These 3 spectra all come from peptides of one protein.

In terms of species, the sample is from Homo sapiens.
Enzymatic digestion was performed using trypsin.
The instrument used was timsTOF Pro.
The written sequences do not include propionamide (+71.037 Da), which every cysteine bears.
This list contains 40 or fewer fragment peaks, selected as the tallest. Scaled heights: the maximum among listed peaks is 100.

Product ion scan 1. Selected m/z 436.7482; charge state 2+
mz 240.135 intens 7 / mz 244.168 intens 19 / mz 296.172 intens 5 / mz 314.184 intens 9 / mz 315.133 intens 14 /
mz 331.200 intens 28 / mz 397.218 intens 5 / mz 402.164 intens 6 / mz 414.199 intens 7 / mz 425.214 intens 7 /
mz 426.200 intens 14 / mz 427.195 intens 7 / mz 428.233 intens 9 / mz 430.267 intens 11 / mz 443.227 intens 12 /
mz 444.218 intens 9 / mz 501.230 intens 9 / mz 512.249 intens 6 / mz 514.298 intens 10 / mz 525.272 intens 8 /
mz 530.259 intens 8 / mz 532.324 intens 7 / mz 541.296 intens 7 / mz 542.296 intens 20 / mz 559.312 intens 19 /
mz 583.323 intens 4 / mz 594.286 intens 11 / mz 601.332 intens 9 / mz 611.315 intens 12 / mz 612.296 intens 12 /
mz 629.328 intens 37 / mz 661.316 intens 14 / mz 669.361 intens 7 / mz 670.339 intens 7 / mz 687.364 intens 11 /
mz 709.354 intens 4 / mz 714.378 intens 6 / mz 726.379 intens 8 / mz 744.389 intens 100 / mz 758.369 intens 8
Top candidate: KGQEVSPK - very high, 99%
Interpreted peaks: 244.17 -> y2, 296.17 -> b3-H2O, 314.18 -> b3, 315.13 -> internal GQE, 331.20 -> y3, 414.20 -> internal GQEV, 425.21 -> b4-H2O, 426.20 -> b4-NH3, 428.23 -> precursor-NH3^2, 430.27 -> y4, 443.23 -> b4, 514.30 -> a5, 525.27 -> b5-NH3, 541.30 -> y5-H2O, 542.30 -> b5, 559.31 -> y5, 601.33 -> a6, 611.32 -> b6-H2O, 612.30 -> b6-NH3, 629.33 -> b6, 669.36 -> y6-H2O, 670.34 -> y6-NH3, 687.36 -> y6, 709.35 -> b7-NH3, 726.38 -> b7, 744.39 -> y7

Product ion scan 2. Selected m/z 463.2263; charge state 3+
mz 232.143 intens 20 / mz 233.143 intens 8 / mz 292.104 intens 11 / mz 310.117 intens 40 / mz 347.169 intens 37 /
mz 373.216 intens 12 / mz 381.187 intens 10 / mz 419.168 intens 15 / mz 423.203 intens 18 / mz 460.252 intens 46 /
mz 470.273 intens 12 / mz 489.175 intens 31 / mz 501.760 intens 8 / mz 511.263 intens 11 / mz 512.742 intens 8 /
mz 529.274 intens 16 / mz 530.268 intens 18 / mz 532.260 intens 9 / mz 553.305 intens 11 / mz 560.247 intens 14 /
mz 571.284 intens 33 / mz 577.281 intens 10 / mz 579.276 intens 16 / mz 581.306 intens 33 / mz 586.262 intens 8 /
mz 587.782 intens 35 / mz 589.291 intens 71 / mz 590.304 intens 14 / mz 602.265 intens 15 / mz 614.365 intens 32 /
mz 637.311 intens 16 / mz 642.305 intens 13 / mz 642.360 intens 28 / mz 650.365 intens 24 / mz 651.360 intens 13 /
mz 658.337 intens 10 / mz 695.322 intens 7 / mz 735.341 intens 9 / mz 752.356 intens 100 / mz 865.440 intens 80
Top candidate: NVDGHLYELDGR - very high, 99%
Interpreted peaks: 232.14 -> y2, 310.12 -> internal DGH, 347.17 -> y3, 423.20 -> internal DGHL, 460.25 -> y4, 501.76 -> y8^2, 512.74 -> b9-NH3^2, 530.27 -> y9^2, 571.28 -> y5-H2O, 579.28 -> y10-NH3^2, 587.78 -> y10^2, 589.29 -> y5, 637.31 -> y11^2, 735.34 -> y6-NH3, 752.36 -> y6, 865.44 -> y7

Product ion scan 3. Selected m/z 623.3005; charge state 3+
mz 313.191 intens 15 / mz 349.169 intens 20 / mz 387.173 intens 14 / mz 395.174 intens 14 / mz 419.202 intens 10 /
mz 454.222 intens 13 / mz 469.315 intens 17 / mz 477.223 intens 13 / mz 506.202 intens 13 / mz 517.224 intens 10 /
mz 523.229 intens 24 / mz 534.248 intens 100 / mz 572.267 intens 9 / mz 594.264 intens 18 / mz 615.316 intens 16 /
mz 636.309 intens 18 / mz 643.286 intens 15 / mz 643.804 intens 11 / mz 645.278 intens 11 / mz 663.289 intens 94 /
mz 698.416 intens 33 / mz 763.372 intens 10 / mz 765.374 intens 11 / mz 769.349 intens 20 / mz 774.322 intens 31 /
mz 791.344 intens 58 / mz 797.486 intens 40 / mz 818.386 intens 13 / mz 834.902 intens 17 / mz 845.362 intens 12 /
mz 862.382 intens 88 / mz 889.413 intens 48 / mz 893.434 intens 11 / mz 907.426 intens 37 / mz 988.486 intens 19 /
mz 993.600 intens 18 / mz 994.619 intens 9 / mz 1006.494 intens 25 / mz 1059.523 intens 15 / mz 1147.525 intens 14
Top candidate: EAIQAAHDAVAQEGQCR - very high, 99%
Interpreted peaks: 349.17 -> y2, 387.17 -> y6-H2O^2, 454.22 -> b9^2, 477.22 -> y3, 517.22 -> y4-NH3, 534.25 -> y4, 645.28 -> y5-H2O, 663.29 -> y5, 769.35 -> y14-NH3^2, 774.32 -> y6-NH3, 791.34 -> y6, 818.39 -> b8-H2O, 845.36 -> y7-NH3, 862.38 -> y7, 889.41 -> b9-H2O, 907.43 -> b9, 988.49 -> b10-H2O, 1006.49 -> b10, 1059.52 -> b11-H2O, 1147.53 -> y10

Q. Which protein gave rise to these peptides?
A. Ubiquitin carboxyl-terminal hydrolase isozyme L1 (UCHL1, P09936).

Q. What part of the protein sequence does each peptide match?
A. KGQEVSPK (71-78), EAIQAAHDAVAQEGQCR (137-153), NVDGHLYELDGR (167-178).

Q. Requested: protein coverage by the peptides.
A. 37 of 223 amino acid residues (17%).